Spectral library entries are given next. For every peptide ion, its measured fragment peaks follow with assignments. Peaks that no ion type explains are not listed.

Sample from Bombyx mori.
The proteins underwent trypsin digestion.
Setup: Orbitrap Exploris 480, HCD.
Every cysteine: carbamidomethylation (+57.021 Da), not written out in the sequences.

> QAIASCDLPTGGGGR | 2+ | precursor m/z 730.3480
BEGIN PEAKS
172.11|33 "a2"
175.12|28 "y1"
182.09|32 "b2-H2O"
200.10|52 "b2"
296.16|28 "b3-NH3"
313.19|40 "b3"
584.29|25 "y7-NH3"
601.31|100 "y7"
714.40|45 "y8"
721.35|29 "parent-H2O^2"
989.45|30 "y10"
1076.49|62 "y11"
1147.53|74 "y12"
1260.61|29 "y13"
END PEAKS
Confidence: high, 90%